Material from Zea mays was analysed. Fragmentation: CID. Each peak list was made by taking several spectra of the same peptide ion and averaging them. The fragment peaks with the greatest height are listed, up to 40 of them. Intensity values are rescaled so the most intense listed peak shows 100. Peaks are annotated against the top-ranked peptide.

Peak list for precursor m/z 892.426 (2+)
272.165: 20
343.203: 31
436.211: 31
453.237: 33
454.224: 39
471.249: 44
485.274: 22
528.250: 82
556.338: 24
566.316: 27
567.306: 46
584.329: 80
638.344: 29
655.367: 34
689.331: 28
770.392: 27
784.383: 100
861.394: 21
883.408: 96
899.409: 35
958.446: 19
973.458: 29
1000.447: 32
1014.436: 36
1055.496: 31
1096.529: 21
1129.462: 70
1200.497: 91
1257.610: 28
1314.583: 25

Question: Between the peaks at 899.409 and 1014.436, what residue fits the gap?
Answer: With a residue mass of 115.027, aspartate (D) matches the gap of 115.027.

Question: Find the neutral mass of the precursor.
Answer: Evaluating 2 × (m/z − 1.00728) gives 1782.837 Da.

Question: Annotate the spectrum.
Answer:
272.165,y2
343.203,y3
485.274,y5
784.383,y8
899.409,y9
1014.436,y10
1129.462,y11
1200.497,y12
471.249,b5
584.329,b6
655.367,b7
770.392,b8
1000.447,b10
453.237,b5-H2O
454.224,b5-NH3
566.316,b6-H2O
567.306,b6-NH3
638.344,b7-NH3
556.338,a6
883.408,parent-H2O 2+

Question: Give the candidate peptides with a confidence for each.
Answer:
* QAASLLADDDPSDAAAPR: very high